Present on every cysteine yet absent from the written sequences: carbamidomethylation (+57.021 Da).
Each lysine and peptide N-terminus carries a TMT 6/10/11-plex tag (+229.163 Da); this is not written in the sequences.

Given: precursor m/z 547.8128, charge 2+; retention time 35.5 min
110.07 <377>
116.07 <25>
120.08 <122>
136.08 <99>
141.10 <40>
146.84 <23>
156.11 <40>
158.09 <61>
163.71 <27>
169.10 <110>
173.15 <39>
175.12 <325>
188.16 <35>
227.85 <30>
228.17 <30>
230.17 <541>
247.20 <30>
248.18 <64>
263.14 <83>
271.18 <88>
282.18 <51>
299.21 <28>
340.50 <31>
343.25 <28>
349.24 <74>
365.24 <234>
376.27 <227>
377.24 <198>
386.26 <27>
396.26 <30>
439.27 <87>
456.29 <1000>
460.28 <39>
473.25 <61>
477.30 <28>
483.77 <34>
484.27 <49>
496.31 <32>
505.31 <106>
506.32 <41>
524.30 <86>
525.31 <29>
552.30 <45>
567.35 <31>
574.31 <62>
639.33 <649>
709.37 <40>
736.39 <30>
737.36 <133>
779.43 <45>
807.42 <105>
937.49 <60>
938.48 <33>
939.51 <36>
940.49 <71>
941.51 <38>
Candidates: {"FFDPAIR": "firm"}
Mods: only the fixed ones
Chemical formula: C50[13C]4H80N11[15N]O12
Monoisotopic mass: 1093.6123 Da
Explained intensity: 60%
Cleavages seen: 6 of 6
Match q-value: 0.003
Source protein: Biotinidase (BTD, P43251)
Cleavage: one end was not made by the enzyme
Residues whose order the peaks leave open: none
Matched peaks:
175.12,y1 +R
456.29,y4 +PAI
377.24,b1 +F
524.30,b2 +F
639.33,b3 +D
736.39,b4 +P
807.42,b5 +A
158.09,y1-NH3
271.18,y2-NH3
439.27,y4-NH3
349.24,a1
496.31,a2
779.43,a5
141.10,internal PA-CO
169.10,internal PA
282.18,internal PAI
120.08,immonium F
230.17,intact tag

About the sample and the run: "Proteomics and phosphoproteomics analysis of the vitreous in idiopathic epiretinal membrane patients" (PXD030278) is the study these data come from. The sample under study is from Homo sapiens. Recorded for this sample: material: vitreous humor. Digestion: trypsin. MS/MS on Orbitrap Exploris 480, fragmentation by HCD.